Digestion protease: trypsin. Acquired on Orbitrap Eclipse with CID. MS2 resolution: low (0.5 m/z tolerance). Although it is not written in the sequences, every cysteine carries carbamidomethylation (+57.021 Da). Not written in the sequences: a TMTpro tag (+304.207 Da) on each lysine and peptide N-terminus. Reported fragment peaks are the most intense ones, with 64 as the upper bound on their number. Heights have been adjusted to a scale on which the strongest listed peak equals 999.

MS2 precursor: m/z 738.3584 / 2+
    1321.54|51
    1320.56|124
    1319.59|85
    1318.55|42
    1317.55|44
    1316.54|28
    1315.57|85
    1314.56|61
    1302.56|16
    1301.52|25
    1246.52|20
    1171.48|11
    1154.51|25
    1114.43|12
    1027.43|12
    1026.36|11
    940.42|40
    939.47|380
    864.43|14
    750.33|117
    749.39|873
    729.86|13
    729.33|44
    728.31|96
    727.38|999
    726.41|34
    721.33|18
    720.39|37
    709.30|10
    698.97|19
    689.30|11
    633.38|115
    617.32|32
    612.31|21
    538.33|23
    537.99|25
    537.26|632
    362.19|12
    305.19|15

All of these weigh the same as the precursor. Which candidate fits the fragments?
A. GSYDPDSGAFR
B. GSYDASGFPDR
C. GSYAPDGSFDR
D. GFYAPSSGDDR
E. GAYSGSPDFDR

Option A. b and y ions matched in the spectrum: 12 for A, 8 for B, 6 for C, 3 for D and 3 for E.

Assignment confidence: confident
Peak assignments: 537.26 (y5), 749.39 (y7), 362.19 (b1), 612.31 (b3), 727.38 (b4), 939.47 (b6), 1154.51 (b9), 1301.52 (b10), 305.19 (y2-NH3), 709.30 (b4-H2O), 728.31 (b4 M+1), 750.33 (y7 M+1), 940.42 (b6 M+1), 1302.56 (b10 M+1)